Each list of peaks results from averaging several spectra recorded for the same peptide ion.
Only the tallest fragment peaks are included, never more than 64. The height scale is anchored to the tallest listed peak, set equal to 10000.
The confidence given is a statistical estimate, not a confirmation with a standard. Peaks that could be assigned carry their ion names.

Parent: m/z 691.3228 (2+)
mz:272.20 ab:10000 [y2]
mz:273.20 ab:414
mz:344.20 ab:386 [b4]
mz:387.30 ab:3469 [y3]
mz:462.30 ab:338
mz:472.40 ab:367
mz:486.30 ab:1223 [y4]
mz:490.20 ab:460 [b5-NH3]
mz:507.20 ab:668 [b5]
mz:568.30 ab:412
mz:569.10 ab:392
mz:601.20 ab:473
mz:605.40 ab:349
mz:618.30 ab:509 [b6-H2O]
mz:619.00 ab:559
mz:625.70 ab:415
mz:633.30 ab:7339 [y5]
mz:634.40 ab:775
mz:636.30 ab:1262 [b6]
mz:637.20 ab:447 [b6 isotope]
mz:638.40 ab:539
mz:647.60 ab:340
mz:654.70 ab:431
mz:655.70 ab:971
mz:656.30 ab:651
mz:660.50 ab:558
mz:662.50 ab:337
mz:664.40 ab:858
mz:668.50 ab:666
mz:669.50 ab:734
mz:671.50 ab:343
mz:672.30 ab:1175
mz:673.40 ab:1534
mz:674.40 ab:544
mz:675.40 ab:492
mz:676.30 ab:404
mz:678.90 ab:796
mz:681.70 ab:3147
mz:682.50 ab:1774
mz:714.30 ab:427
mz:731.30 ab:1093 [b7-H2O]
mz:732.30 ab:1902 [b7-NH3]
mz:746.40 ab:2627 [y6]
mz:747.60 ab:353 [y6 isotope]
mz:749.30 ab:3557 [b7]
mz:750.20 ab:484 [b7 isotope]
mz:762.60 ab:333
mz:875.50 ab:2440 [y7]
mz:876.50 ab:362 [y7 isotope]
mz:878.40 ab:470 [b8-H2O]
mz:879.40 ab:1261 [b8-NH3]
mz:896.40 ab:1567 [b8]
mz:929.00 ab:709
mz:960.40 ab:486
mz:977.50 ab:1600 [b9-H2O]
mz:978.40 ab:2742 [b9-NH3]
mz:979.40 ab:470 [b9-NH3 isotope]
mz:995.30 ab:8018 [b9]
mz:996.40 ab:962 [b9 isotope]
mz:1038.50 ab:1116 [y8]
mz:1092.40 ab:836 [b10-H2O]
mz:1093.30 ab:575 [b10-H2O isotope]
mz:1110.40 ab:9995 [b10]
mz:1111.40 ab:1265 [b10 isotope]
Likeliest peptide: GGNDYEIFVDPR
P(correct): 99%
Lower-ranked matches: -
Modifications: none
Bond coverage: 7 of 11

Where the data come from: Taxonomy: Schizosaccharomyces pombe. Fragmentation mode: CID. Fragments were measured at unit resolution, so match them within 0.5 m/z.